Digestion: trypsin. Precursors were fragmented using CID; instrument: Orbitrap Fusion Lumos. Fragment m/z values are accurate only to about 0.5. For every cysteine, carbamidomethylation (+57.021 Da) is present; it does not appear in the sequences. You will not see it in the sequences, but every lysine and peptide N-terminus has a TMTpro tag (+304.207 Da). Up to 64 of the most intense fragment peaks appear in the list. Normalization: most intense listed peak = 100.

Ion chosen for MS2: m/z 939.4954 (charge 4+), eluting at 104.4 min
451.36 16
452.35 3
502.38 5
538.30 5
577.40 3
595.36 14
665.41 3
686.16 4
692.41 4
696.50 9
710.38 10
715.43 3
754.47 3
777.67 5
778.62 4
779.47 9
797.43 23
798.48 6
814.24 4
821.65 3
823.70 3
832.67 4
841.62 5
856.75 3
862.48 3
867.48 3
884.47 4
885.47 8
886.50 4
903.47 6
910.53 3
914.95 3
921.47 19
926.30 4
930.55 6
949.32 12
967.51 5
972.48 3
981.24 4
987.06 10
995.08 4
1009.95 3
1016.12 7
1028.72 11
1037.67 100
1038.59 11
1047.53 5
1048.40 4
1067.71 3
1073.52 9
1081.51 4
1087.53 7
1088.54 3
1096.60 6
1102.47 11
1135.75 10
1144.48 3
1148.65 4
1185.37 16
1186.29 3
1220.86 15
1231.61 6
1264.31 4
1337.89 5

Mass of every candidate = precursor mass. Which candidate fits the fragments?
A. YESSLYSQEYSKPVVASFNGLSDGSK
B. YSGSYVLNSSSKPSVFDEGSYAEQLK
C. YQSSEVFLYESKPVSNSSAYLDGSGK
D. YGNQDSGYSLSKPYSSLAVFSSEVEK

Candidate A, YESSLYSQEYSKPVVASFNGLSDGSK. Series b and y, matched ions: 20 for A, 9 for B, 5 for C and 4 for D.

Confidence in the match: very strong, 99%
Fragment matches: 451.36: y1 +K, 538.30: y2 +S, 595.36: y3 +G, 710.38: y4 +D, 797.43: y5 +S, 910.53: y6 +L, 967.51: y7 +G, 1081.51: y8 +N, 841.62: y14^2+, 884.47: b5, 1047.53: b6 +Y, 696.50: b9^2+ +SQE, 1037.67: b12^2+ +YSK, 1135.75: b14^2+ +PV, 1185.37: b15^2+ +V, 1220.86: b16^2+ +A, 1264.31: b17^2+ +S, 1337.89: b18^2+ +F, 577.40: y3-H2O, 692.41: y4-H2O, 779.47: y5-H2O, 1028.72: b12-H2O^2+, 452.35: y1 iso1, 798.48: y5 iso1